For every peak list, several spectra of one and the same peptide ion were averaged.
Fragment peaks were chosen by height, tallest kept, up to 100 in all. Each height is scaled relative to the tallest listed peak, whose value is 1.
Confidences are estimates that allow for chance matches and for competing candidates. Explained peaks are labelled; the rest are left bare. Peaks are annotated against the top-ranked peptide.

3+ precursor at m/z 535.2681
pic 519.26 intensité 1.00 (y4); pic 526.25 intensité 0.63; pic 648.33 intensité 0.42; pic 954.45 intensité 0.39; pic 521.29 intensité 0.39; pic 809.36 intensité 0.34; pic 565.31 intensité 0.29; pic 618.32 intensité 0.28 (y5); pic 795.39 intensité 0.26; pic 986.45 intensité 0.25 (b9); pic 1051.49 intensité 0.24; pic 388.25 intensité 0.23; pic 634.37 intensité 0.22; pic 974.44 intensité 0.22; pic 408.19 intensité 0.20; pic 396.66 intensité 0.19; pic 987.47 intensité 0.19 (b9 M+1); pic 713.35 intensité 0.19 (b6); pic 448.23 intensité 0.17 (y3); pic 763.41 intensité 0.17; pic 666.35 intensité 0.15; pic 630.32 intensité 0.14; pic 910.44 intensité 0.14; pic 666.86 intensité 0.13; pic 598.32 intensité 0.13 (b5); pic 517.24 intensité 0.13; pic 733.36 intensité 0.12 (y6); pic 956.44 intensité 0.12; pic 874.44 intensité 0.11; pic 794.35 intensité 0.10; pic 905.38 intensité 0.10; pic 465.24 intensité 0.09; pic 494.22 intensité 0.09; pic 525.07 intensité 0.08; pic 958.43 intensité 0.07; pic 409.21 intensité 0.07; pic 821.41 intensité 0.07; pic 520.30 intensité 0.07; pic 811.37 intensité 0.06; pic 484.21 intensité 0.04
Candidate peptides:
1. LHYLADTGDVAIC[Carbamidomethyl]R	good, 90%
Chemical formula: C69H110N20O22S
Matched intensity: 28%
Cleavages seen: 6 of 13
Residues whose order the peaks leave open: L1-A5, T7-G8, I12-R14

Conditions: The sample analysed here came from Zea mays. The fragments were produced by CID.